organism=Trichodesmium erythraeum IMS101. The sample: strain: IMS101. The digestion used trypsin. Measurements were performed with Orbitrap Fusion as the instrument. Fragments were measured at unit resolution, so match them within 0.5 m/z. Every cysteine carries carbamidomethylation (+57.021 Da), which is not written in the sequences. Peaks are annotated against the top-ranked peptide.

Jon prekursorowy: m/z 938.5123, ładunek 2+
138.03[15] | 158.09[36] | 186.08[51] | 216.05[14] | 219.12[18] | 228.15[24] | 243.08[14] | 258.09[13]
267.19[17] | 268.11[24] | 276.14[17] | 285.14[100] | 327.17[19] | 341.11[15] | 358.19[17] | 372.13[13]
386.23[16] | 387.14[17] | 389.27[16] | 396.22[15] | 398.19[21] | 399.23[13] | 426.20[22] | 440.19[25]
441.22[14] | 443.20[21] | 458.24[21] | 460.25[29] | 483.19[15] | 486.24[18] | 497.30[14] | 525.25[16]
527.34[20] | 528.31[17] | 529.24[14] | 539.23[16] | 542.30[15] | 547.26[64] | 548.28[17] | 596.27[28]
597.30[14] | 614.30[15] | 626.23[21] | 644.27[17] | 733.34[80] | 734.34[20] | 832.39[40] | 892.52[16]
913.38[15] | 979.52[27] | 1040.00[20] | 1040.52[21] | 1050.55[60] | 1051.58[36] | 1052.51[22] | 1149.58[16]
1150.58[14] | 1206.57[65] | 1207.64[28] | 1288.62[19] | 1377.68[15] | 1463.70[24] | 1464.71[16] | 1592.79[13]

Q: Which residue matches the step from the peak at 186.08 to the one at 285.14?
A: Here the gap is 99.06, a match for valine (V) with its residue mass of 99.07.

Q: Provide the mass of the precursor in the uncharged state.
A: By the relation M = (m/z − 1.00728) × 2, M is 1875.010 Da.

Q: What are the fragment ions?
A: b3+ 285.14, y7+ 733.34, y12+ 1206.57, y5+ 547.26, y10+ 1050.55, b2+ 186.08, y8+ 832.39, y10+ iso1 1051.58, a2+ 158.09, y4+ 460.25, y12+ iso1 1207.64, y9+ 979.52, y15+ 1463.70, b3-NH3+ 268.11, y4-NH3+ 443.20, y7+ iso1 734.34, y5+ iso1 548.28, b3-H2O+ 267.19, y2+ 276.14, y15+ iso1 1464.71, b6-H2O+ 539.23, y3+ 389.27, y11+ 1149.58, b5-NH3+ 483.19, b4-NH3+ 396.22, y11+ iso1 1150.58, y2-H2O+ 258.09, y3-NH3+ 372.13

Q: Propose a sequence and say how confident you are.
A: NAVQSGLGVAFVSVSAIEK - firm, 99%

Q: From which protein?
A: Transcriptional regulator, LysR family (Tery_2009, Q113R7), residues 240 to 258.

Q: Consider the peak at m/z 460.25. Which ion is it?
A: You are looking at y4+ at m/z 460.25, which corresponds to the last 4 residues (AIEK), charge 1+.

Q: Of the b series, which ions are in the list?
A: b2 and b3.